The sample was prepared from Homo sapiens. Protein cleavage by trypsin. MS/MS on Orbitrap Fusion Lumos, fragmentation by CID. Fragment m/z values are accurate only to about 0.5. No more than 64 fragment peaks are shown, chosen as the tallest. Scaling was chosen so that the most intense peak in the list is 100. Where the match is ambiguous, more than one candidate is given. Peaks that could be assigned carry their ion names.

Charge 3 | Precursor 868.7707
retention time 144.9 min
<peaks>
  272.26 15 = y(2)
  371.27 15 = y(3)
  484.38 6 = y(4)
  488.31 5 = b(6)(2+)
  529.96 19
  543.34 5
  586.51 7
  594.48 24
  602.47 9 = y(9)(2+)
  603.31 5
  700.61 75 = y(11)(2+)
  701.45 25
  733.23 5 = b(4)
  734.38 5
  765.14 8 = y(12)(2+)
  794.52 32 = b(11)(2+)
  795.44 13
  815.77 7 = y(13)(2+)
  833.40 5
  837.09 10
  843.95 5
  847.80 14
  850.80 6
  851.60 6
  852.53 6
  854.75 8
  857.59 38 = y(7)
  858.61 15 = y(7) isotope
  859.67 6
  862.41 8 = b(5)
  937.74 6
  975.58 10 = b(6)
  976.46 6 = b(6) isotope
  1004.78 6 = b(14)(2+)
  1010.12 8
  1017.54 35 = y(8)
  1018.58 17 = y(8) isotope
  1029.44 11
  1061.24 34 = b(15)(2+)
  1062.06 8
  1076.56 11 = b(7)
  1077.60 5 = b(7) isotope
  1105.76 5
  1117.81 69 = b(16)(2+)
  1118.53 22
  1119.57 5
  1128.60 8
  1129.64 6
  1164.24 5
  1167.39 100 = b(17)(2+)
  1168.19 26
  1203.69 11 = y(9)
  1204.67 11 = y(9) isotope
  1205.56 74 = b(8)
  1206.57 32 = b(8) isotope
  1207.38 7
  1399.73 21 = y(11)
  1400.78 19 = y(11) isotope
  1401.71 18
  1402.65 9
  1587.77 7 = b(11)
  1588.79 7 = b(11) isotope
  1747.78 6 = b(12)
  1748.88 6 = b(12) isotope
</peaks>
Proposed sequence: [TMT6plex]-MDEQELTEPVWC[Carbamidomethyl]PYLLVPR (confidence 99%)
Molecular formula: C115[13C]4H183N26[15N]O34S2
Theoretical neutral mass: 2603.2967 Da
Error: -2.5 ppm
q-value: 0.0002
From protein: WD repeat-containing protein 11 (WDR11, Q9BZH6)
Protein positions: 832-850
Organism: Homo sapiens
Neutral mass: 2603.290 Da